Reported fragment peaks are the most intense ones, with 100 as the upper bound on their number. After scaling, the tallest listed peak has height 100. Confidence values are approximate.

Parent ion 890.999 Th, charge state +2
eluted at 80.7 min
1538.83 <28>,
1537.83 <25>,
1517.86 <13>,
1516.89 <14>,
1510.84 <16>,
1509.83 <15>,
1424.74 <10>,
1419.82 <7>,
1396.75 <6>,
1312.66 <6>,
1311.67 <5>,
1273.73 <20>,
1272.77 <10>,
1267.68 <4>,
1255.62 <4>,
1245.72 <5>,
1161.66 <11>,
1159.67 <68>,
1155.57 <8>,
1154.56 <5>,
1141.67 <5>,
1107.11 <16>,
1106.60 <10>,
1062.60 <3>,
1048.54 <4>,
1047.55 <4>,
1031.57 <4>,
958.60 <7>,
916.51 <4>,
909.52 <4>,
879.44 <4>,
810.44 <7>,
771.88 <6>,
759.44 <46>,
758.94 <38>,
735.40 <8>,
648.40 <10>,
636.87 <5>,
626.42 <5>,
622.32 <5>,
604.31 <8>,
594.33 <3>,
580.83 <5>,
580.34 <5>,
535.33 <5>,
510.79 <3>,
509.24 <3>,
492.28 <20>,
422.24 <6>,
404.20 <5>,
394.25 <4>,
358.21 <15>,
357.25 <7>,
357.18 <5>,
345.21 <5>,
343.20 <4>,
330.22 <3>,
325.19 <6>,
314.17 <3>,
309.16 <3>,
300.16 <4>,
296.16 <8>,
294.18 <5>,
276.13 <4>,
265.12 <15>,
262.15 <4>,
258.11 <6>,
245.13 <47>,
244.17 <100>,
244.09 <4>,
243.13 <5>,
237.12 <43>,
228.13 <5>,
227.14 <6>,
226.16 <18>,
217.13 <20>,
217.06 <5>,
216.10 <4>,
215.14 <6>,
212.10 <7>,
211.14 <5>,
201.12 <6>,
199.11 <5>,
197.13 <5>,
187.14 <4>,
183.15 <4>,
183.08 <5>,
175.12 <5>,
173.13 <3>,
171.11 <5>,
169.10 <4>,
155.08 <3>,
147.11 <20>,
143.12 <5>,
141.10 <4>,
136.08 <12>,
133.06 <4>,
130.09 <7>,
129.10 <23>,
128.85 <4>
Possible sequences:
  TYPFLPTVVDGVLLPK plus a sodium ion in place of a proton (+21.982 Da), site not determined - fairly confident
What each peak is:
* 147.11 = y1
* 244.17 = y2
* 357.25 = y3
* 626.42 = y6
* 1159.67 = y11
* 580.34 = y11^2
* 1272.77 = y12
* 636.87 = y12^2
* 1419.82 = y13
* 1516.89 = y14
* 758.94 = y14^2
* 265.12 = b2
* 509.24 = b4
* 622.32 = b5
* 1155.57 = b10
* 1311.67 = b12
* 1424.74 = b13
* 1537.83 = b14
* 129.10 = y1-18
* 130.09 = y1-17
* 226.16 = y2-18
* 227.14 = y2-17
* 1141.67 = y11-18
* 604.31 = b5-18
* 237.12 = a2
* 594.33 = a5
* 1396.75 = a13
* 1509.83 = a14
* 171.11 = int. PT-28
* 173.13 = int. TV-28
* 183.15 = int. LP-28
* 199.11 = int. PT
* 201.12 = int. TV
* 211.14 = int. LP
* 217.13 = int. PF-28
* 245.13 = int. PF
* 358.21 = int. PFL
* 136.08 = Y immonium
* 759.44 = y14^2 M+1
* 1510.84 = a14 M+1
* 1538.83 = b14 M+1

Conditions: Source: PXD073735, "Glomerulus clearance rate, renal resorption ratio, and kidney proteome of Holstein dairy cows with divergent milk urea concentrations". The sample derives from Bos taurus. Conditions of this sample: strain: German Holstein; material: kidney cortex and medulla; medium: total mixed ration, 15% crude protein. The peptides come from proteins digested with trypsin. Instrument used: Q Exactive HF.